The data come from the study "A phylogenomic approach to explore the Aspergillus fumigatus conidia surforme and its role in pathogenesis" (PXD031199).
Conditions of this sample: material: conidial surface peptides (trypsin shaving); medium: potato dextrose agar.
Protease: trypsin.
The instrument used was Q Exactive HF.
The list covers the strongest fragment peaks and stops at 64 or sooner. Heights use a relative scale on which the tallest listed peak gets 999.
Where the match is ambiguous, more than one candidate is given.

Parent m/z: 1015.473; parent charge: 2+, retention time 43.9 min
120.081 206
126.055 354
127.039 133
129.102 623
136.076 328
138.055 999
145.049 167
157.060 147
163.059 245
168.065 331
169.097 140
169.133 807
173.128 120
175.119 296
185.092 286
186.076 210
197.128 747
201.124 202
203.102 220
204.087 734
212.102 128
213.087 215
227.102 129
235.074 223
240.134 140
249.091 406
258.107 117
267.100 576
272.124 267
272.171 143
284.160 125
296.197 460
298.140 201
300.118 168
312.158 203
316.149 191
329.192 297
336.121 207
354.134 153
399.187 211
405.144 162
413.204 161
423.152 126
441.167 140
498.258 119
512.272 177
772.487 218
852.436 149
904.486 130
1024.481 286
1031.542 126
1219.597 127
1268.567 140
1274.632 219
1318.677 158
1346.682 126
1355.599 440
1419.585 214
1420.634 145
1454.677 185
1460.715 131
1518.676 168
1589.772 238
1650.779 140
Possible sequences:
1) ISDPVVSYRETVGGESSM(+15.99)T, probability 99%
PTMs: oxidation on M18
Monoisotopic mass: 2028.9310 Da
Bond coverage: 10 of 18
Measured neutral mass: 2028.931 Da
Specificity: one end was not made by the enzyme
Order taken from the database: I1-S2, S7-V12, M18-T19
Interpreted peaks:
120.081 206 ?
126.055 354 ?
127.039 133 ?
129.102 623 ?
136.076 328 imm(Y)
138.055 999 ?
145.049 167 ?
157.060 147 ?
163.059 245 ?
168.065 331 ?
169.097 140 ?
169.133 807 ?
173.128 120 a2
175.119 296 ?
185.092 286 ?
186.076 210 ?
197.128 747 ?
201.124 202 b2
203.102 220 y2-CH4SO
204.087 734 ?
212.102 128 ?
213.087 215 ?
227.102 129 ?
235.074 223 ?
240.134 140 ?
249.091 406 y2-H2O
258.107 117 ?
267.100 576 y2
272.124 267 ?
272.171 143 ?
284.160 125 ?
296.197 460 internal-PVV
298.140 201 b3-H2O
300.118 168 internal-SDP
312.158 203 internal-DPV
316.149 191 b3
329.192 297 ?
336.121 207 y3-H2O
354.134 153 y3
399.187 211 internal-SDPV
405.144 162 ?
413.204 161 b4
423.152 126 y4-H2O
441.167 140 y4
498.258 119 ?
512.272 177 b5
772.487 218 ?
852.436 149 ?
904.486 130 ?
1024.481 286 ?
1031.542 126 ?
1219.597 127 ?
1268.567 140 y12-CH4SO
1274.632 219 ?
1318.677 158 ?
1346.682 126 b12
1355.599 440 y13-CH4SO
1419.585 214 y13
1420.634 145 ?
1454.677 185 y14-CH4SO
1460.715 131 b14
1518.676 168 y14
1589.772 238 b15
1650.779 140 ?